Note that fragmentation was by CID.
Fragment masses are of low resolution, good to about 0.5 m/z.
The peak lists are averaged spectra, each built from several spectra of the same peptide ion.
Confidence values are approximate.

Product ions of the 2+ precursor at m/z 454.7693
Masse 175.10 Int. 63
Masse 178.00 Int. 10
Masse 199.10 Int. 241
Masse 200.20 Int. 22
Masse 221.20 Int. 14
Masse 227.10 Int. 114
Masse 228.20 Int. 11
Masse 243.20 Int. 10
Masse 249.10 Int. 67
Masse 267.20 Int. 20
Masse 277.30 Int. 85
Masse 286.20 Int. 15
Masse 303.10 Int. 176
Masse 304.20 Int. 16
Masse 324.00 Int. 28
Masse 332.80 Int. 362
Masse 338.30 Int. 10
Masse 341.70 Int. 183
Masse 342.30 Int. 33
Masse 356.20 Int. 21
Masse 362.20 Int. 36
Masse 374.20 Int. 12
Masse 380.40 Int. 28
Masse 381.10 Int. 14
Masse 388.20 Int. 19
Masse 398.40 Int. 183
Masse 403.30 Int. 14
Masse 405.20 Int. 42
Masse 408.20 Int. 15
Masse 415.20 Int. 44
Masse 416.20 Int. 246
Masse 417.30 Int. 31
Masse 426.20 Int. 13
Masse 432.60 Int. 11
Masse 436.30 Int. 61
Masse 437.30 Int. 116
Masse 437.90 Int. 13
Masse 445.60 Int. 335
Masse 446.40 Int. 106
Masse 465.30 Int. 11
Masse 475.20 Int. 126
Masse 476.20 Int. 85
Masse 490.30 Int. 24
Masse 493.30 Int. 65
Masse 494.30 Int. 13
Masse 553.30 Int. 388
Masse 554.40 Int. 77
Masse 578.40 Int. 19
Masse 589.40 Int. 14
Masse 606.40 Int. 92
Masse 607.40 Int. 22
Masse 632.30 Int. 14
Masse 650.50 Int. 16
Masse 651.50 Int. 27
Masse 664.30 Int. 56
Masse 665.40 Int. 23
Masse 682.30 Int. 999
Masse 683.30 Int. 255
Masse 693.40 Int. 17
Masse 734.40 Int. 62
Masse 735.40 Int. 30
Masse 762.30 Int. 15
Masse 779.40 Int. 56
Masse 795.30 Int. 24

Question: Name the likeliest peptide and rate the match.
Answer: LIEHIQR
Chance of being right: 99%

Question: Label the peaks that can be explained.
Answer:
175.10,y1
303.10,y2
416.20,y3
553.30,y4
277.30,y4++
682.30,y5
341.70,y5++
398.40,y6++
227.10,b2
356.20,b3
493.30,b4
606.40,b5
734.40,b6
664.30,y5-H2O
332.80,y5-H2O++
475.20,b4-H2O
199.10,a2
445.60,precursor-H2O++
417.30,y3 isotope
494.30,b4 isotope
554.40,y4 isotope
607.40,b5 isotope
683.30,y5 isotope
735.40,b6 isotope

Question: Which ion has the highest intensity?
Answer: Identity of m/z 682.30: y5 - the last 5 residues (EHIQR), charge 1+.

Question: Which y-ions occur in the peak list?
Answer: y1, y2, y3, y4, y5 and y6.

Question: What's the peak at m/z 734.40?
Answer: The peak at m/z 734.40 belongs to b6, i.e. the first 6 residues (LIEHIQ), charge 1+.